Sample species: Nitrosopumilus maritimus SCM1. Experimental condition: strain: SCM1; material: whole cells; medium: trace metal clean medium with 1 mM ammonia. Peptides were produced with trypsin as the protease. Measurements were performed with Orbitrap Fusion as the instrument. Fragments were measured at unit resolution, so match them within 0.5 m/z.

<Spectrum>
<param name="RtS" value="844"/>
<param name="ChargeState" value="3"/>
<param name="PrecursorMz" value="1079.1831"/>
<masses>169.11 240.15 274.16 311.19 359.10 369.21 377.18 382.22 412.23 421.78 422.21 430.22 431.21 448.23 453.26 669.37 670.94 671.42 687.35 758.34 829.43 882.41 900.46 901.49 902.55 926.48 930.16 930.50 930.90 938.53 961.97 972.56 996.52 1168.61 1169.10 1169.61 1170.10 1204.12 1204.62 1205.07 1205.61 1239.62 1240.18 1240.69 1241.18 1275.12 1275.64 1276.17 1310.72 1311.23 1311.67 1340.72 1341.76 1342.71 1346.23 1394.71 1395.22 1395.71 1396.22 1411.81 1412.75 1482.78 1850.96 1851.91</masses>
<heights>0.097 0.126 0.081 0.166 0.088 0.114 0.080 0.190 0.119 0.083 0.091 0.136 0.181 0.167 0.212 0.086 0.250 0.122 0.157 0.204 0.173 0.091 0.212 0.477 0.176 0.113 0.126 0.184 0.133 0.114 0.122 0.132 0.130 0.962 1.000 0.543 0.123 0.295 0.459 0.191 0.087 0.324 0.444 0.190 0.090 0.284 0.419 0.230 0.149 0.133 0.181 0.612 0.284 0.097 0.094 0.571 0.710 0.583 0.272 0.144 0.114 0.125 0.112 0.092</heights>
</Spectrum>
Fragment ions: y8 = 901.49 | y9 +A = 972.56 | y13 = 1340.72 | y13++ = 670.94 | y14 +A = 1411.81 | y19 = 1850.96 | y20++ +A = 961.97 | y25++ = 1204.12 | y26++ +A = 1239.62 | y27++ +A = 1275.12 | y28++ +A = 1310.72 | y29++ +A = 1346.23 | y30++ +P = 1394.71 | y30+++ = 930.50 | b4 = 377.18 | b5 +A = 448.23 | b8 +PAA = 687.35 | b9 +A = 758.34 | b10 +A = 829.43 | b11 +A = 900.46 | b4-H2O = 359.10 | b5-H2O = 430.22 | b8-H2O = 669.37 | b11-H2O = 882.41 | y15 or b17 = 1482.78 | y8 13C = 902.55 | y13 13C = 1341.76 | y14 13C = 1412.75 | y19 13C = 1851.91
ID: SSSDAPAAAAAPTTDAPAAEAAPAEAAPAAEEKKE (prob. 90%)
PTMs: none
Molecular formula: C135H215N37O55
Calculated mass: 3234.5164 Da
Precursor error: +3.4 ppm
Share of listed intensity explained: 40%
Cleavages seen: 14 of 34
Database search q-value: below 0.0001
Protein match: Small ribosomal subunit protein uS13 (rps13, A9A437)
Protein's organism: Nitrosopumilus maritimus
Precursor neutral mass: 3234.527 Da
Order not fixed by the main ion series: S1-D4, P12-D15, P17-A21, P23-A26, P28-E35